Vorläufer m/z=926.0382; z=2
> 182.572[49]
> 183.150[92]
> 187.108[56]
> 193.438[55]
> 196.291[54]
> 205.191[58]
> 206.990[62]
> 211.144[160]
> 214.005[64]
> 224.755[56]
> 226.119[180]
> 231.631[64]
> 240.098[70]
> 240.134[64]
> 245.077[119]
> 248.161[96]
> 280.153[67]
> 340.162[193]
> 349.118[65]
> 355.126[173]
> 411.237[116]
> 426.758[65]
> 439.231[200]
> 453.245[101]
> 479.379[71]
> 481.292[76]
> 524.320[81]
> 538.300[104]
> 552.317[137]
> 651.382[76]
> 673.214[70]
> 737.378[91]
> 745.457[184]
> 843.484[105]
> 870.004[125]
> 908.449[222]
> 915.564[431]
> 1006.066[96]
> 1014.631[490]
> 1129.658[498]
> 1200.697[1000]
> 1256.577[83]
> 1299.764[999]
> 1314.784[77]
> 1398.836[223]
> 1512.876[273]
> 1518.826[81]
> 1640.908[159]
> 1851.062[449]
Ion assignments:
ion	m/z
y7	745.457
y9 +GI	915.564
y10 +V	1014.631
y11 +D	1129.658
y12 +A	1200.697
y13 +V	1299.764
y14 +V	1398.836
y15 +N	1512.876
b2 +IP	211.144
b4 +QN	453.245
b5 +V	552.317
b6 +V	651.382
a2	183.150
a5	524.320
p	1851.062
int. PQ	226.119
int. PQN	340.162
int. PQNV	439.231
int. PQNVV	538.300
Leading candidate: IPQNVVADVGIGSIISLR
Estimated confidence: very strong, 99%
Competing matches: none
Modified residues: none
Formula: C82H143N23O25
Calculated monoisotopic mass: 1850.0625 Da
Mass error: -0.4 ppm
Cleavages seen: 9 of 17
Protein's organism: Saccharomyces cerevisiae
Observed mass: 1850.062 Da

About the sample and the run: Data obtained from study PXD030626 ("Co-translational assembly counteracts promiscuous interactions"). Sample: Saccharomyces cerevisiae. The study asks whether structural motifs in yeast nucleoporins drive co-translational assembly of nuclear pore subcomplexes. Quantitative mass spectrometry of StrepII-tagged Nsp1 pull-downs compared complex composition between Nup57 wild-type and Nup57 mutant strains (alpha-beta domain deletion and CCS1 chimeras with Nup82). Experimental condition: material: affinity pull-down eluate. The digest was prepared with trypsin. The instrument used was Orbitrap Fusion Lumos. Note that fragments of known charge are reported as if singly charged.